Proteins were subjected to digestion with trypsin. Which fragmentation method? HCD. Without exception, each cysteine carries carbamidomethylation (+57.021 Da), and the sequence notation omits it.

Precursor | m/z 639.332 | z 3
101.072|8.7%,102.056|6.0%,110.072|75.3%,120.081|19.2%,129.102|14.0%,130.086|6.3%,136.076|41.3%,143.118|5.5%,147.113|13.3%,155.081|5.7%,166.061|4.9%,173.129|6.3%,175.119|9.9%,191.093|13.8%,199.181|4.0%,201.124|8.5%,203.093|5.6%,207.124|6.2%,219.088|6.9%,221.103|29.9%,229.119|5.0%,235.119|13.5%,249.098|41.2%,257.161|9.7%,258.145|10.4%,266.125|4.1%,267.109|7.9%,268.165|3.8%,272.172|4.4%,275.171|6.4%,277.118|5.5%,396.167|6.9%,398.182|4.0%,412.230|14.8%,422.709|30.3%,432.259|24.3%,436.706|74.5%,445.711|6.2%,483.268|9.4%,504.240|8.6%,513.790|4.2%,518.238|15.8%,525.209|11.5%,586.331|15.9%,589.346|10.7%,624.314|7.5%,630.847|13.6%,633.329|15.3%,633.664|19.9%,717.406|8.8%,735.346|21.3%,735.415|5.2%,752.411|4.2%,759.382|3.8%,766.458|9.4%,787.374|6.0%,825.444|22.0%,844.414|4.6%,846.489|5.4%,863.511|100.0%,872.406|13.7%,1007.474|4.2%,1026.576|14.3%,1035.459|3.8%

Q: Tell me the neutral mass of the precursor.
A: 1914.974 Da = 3 × (m/z − 1.00728).

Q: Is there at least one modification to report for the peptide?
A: Yes, acetylation on the N-terminus.

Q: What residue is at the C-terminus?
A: K = lysine.

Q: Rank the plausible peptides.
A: (ac)-SHFELPHYPGLLAHQK
Conf.: 0.99

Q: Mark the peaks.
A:
147.113	y1
275.171	y2
412.230	y3
483.268	y4
766.458	y7
863.511	y8
432.259	y8²⁺
1026.576	y9
513.790	y9²⁺
630.847	y11²⁺
825.444	y14²⁺
267.109	b2
445.711	b7²⁺
129.102	y1-H2O
130.086	y1-NH3
257.161	y2-H2O
258.145	y2-NH3
846.489	y8-NH3
249.098	b2-H2O
396.167	b3-H2O
525.209	b4-H2O
735.346	b6-H2O
872.406	b7-H2O
436.706	b7-H2O²⁺
1035.459	b8-H2O
518.238	b8-H2O²⁺
102.056	a1
633.329	precursor-H2O³⁺
155.081	int PG
207.124	int PH-CO
235.119	int PH
266.125	int HQ
268.165	int PGL
277.118	int FE
398.182	int PHY
589.346	int PGLLAH
101.072	immonium Q
110.072	immonium H
120.081	immonium F
136.076	immonium Y
633.664	precursor-H2O³⁺ iso1

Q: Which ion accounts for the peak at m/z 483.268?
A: The ion y4 accounts for m/z 483.268: the last 4 residues (AHQK), charge 1+.

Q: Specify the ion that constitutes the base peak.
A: Ion y8 is the peak at m/z 863.511: the last 8 residues (PGLLAHQK), charge 1+.